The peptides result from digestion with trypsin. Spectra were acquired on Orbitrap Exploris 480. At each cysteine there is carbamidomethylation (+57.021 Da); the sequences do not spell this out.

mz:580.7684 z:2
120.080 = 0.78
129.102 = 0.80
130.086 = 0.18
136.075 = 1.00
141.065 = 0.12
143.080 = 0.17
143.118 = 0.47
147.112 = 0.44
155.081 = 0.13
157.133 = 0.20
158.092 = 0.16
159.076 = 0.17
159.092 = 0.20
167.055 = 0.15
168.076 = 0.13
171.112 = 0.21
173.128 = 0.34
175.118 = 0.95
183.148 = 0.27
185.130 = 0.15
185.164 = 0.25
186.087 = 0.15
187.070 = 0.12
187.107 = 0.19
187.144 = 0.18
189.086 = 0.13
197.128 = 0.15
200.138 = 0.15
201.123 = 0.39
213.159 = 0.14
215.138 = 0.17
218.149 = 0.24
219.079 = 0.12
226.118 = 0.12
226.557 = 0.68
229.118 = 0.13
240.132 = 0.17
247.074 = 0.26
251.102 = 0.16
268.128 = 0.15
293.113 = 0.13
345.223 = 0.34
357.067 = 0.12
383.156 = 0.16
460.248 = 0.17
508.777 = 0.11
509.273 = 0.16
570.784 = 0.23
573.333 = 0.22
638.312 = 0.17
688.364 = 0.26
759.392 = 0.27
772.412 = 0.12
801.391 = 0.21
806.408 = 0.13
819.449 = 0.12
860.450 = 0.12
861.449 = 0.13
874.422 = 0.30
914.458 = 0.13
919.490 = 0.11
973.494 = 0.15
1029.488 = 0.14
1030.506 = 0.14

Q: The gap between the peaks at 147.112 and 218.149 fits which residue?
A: The two peaks differ by 71.037; this matches alanine (A), residue mass 71.037.

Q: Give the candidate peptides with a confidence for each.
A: MDLYEYQAK [0.99]

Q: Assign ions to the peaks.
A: 129.102 [y1-H2O] | 130.086 [y1-NH3] | 136.075 [imm Y] | 147.112 [y1] | 200.138 [y2-H2O] | 201.123 [y2-NH3] | 218.149 [y2] | 219.079 [a2] | 247.074 [b2] | 509.273 [y4] | 638.312 [y5] | 914.458 [y7] | 1029.488 [y8]

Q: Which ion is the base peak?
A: Peak at m/z 136.075, assigned imm Y: the immonium ion of tyrosine.

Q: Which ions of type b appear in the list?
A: b2.

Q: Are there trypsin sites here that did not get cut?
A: There are none.